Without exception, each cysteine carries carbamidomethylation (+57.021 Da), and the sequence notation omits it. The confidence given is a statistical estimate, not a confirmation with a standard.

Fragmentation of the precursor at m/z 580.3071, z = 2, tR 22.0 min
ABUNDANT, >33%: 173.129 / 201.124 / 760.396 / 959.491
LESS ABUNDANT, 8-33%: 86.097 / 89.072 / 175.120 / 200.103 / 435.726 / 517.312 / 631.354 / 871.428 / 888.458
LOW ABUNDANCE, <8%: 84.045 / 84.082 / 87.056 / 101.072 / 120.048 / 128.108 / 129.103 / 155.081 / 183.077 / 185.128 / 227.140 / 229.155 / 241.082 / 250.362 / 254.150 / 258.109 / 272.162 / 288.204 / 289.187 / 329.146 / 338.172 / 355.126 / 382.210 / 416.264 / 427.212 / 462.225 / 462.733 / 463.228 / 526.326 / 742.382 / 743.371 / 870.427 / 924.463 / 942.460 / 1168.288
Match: SLAQENTQLR (confidence 0.99)
Modified residues: none
Calculated monoisotopic mass: 1158.5993 Da
Precursor error: +0.3 ppm
Explained intensity: 87%
Bonds covered: 8 of 9
Species: Gibberella zeae
Neutral mass: 1158.600 Da
Peak identities: immonium E-H2O 84.045, immonium L/I 86.097, immonium N 87.056, immonium Q 101.072, a2+ 173.129, y1+ 175.120, internal-LA 185.128, internal-AQ 200.103, b2+ 201.124, b3-H2O+ 254.150, internal-QE 258.109, b3+ 272.162, y2+ 288.204, internal-AQE 329.146, b4-H2O+ 382.210, y3+ 416.264, y7-H2O++ 435.726, y4+ 517.312, y5+ 631.354, y6-H2O+ 742.382, y6-NH3+ 743.371, y6+ 760.396, y7-NH3+ 871.428, y7+ 888.458, y8-NH3+ 942.460, y8+ 959.491

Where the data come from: Species: Fusarium graminearum. Recorded for this sample: extract: stress granule-enriched fraction. Enzyme: trypsin. Instrument: Q Exactive.